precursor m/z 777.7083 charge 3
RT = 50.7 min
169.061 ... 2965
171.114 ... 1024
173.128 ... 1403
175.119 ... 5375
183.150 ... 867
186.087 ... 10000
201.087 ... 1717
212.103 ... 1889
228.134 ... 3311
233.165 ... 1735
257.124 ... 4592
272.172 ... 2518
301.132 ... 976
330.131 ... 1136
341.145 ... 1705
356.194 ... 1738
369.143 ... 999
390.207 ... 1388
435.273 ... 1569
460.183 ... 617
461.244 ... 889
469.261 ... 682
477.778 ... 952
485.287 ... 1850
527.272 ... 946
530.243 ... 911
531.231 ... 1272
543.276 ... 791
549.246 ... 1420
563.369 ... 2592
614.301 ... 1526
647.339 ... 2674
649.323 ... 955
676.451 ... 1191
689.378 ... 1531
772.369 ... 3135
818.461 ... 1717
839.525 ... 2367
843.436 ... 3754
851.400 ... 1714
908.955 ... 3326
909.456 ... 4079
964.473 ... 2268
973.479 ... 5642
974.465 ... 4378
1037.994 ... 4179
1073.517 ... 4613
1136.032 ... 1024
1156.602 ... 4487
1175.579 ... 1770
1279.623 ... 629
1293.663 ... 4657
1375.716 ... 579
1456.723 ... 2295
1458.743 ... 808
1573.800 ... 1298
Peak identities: {"b2": 186.09, "y15++": 973.48, "y1": 175.12, "y10": 1293.66, "y17++": 1073.52, "b3": 257.12, "y9": 1156.60, "y16++": 1037.99, "y14++ isotope": 909.46, "y13++": 843.44, "y14++": 908.96, "b2-NH3": 169.06, "y10++": 647.34, "y4": 563.37, "y6": 839.53, "y11": 1456.72, "y15-H2O++": 964.47, "int(AE)": 201.09, "y3": 435.27, "y5": 676.45, "int(AEE)": 330.13, "b4-NH3": 369.14, "int(YH)": 301.13, "y7++": 477.78, "y7-NH3++": 469.26}
Proposed sequence: ANAEEMTKYHSDDYIKFLR, 99%
Molecular formula: C103H155N27O33S
Monoisotopic mass: 2330.1001 Da
Precursor error: +1.3 ppm
Matched intensity: 63%
Backbone bonds with an ion: 14 of 18
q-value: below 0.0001
Order taken from the database: A1-N2, T7-K8, S11-D12, F17-L18

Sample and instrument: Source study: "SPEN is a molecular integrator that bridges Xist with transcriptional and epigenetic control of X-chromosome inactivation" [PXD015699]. The sample under study is from Mus musculus. Sample conditions: material: nuclear extract; extract: GFP-trap immunoprecipitate. Cleavage enzyme: trypsin. Instrument = Q Exactive HF-X; fragmentation = HCD.